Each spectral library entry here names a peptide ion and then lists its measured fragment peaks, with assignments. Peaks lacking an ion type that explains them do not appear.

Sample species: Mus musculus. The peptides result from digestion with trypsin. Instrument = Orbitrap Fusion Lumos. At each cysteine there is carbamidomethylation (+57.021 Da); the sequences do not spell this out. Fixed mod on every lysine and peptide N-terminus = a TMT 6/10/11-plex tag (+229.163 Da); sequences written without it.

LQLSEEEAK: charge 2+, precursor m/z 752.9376
```text
214.1554 : 2 int(QL-CO)
217.0823 : 2 int(SE)
230.1706 : 100 tag ion
241.0824 : 2 int(EE-H2O)
242.1503 : 2 int(QL)
259.0934 : 1 int(EE)
315.2601 : 20 a(1)+
329.1824 : 1 int(QLS)
343.2550 : 33 b(1)+
346.1251 : 1 int(SEE)
376.2765 : 25 y(1)+
443.3188 : 8 a(2)+
447.3137 : 19 y(2)+
471.3138 : 36 b(2)+
556.4032 : 6 a(3)+
558.3457 : 3 y(3)-H2O+
576.3567 : 10 y(3)+
584.3983 : 13 b(3)+
643.4352 : 3 a(4)+
653.4189 : 1 b(4)-H2O+
671.4304 : 9 b(4)+
687.3882 : 2 y(4)-H2O+
705.3995 : 9 y(4)+
743.9315 : 2 precursor-H2O++
744.4271 : 3 precursor-NH3++
772.4786 : 5 a(5)+
782.4613 : 1 b(5)-H2O+
800.4730 : 11 b(5)+
816.4320 : 1 y(5)-H2O+
834.4417 : 5 y(5)+
901.5211 : 4 a(6)+
903.4632 : 2 y(6)-H2O+
921.4738 : 16 y(6)+
929.5153 : 12 b(6)+
1030.5618 : 4 a(7)+
1034.5582 : 9 y(7)+
1058.5582 : 12 b(7)+
1129.5948 : 5 b(8)+
1144.6022 : 2 y(8)-H2O+
1145.5918 : 4 y(8)-NH3+
1162.6150 : 6 y(8)+
```
Reliability: almost certain

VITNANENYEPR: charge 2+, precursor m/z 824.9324
```text
136.0761 : 13 imm. Y
157.1088 : 2 y(1)-H2O+
158.0928 : 9 y(1)-NH3+
175.1195 : 28 y(1)+
186.0879 : 3 int(NA)
216.0985 : 4 int(TN)
226.0829 : 3 int(NE-H2O)
230.1708 : 96 tag ion
244.0935 : 7 int(NE)
250.1193 : 3 int(NY-CO)
254.1619 : 4 y(2)-H2O+
255.1458 : 34 y(2)-NH3+
272.1724 : 100 y(2)+
278.1143 : 2 int(NY)
287.1359 : 2 int(TNA)
301.2446 : 47 a(1)+
315.1308 : 2 int(ANE)
329.1830 : 2 int(ITN)
329.2397 : 59 b(1)+
358.1370 : 3 int(NEN)
383.2049 : 2 y(3)-H2O+
384.1890 : 2 y(3)-NH3+
389.1468 : 1 int(ENY-H2O)
400.2202 : 2 int(ITNA)
401.1790 : 2 int(TNAN)
401.2158 : 2 y(3)+
407.1574 : 3 int(ENY)
414.3291 : 6 a(2)+
429.1741 : 3 int(NANE)
442.3239 : 26 b(2)+
515.3772 : 2 a(3)+
521.2006 : 2 int(NENY)
525.3613 : 3 b(3)-H2O+
543.3721 : 15 b(3)+
564.2793 : 4 y(4)+
629.4205 : 4 a(4)+
639.4047 : 3 b(4)-H2O+
657.4153 : 20 b(4)+
661.2961 : 6 y(5)-NH3+
678.3226 : 14 y(5)+
700.4578 : 4 a(5)+
728.4528 : 17 b(5)+
807.3657 : 3 y(6)+
814.5013 : 2 a(6)+
816.4188 : 2 precursor-NH3++
842.4956 : 11 b(6)+
904.3829 : 4 y(7)-NH3+
921.4088 : 4 y(7)+
943.5430 : 3 a(7)+
971.5383 : 9 b(7)+
992.4455 : 6 y(8)+
1057.5861 : 2 a(8)+
1068.5554 : 3 b(8)-NH3+
1085.5812 : 10 b(8)+
1089.4625 : 3 y(9)-NH3+
1106.4888 : 6 y(9)+
1207.5365 : 13 y(10)+
1220.6503 : 2 a(9)+
1248.6459 : 2 b(9)+
1303.5980 : 2 y(11)-NH3+
1320.6212 : 15 y(11)+
1377.6885 : 2 b(10)+
```
Reliability: almost certain

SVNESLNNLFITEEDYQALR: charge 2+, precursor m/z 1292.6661
```text
120.0811 : 9 imm. F
136.0761 : 22 imm. Y
158.0928 : 14 y(1)-NH3+
175.1193 : 68 y(1)+
215.1397 : 7 int(IT)
229.0939 : 7 int(NN)
230.1706 : 100 tag ion
231.0977 : 11 int(TE)
289.2081 : 34 a(1)+
292.1294 : 14 int(YQ)
317.2029 : 91 b(1)+
363.1677 : 15 int(YQA)
375.2043 : 7 int(NLF)
388.2769 : 27 a(2)+
416.2709 : 41 b(2)+
502.3200 : 14 a(3)+
530.3145 : 44 b(3)+
631.3617 : 23 a(4)+
650.3633 : 96 y(5)+
659.3576 : 46 b(4)+
718.3930 : 18 a(5)+
728.3755 : 11 b(5)-H2O+
746.3890 : 49 b(5)+
765.3898 : 17 y(6)+
859.4733 : 16 b(6)+
894.4322 : 15 y(7)+
973.5150 : 26 b(7)+
1087.5582 : 36 b(8)+
1124.5233 : 13 y(9)+
1200.6420 : 12 b(9)+
1347.7107 : 10 b(10)+
```
Reliability: almost certain